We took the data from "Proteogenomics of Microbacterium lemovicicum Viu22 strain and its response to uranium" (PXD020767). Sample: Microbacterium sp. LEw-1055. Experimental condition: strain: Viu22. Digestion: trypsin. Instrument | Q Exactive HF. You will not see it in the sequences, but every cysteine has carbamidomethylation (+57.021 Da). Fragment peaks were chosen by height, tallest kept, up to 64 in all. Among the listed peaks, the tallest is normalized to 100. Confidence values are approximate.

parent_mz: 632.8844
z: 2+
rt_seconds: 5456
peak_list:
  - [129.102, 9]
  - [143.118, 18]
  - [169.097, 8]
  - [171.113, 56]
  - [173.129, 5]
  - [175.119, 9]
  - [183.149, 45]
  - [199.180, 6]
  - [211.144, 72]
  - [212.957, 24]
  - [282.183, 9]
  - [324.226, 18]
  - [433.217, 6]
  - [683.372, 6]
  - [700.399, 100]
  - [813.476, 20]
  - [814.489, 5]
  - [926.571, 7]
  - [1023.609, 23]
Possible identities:
  VAAPLLPLVSER (high)
  VAAPLIPLVSER (very low)
Intensity explained: 88%; Bond coverage: 6 of 11; Precursor neutral mass: 1263.754 Da; Order not shown by the fragments: V1-A2, P7-E11
Identified fragments (top candidate): y1 (175.119) | y6 (700.399) | y7 (813.476) | y8 (926.571) | y9 (1023.609) | b2 (171.113) | y6-NH3 (683.372) | a2 (143.118) | internal AP (169.097) | internal PL-CO (183.149) | internal PL (211.144) | internal APL (282.183) | internal PLL (324.226)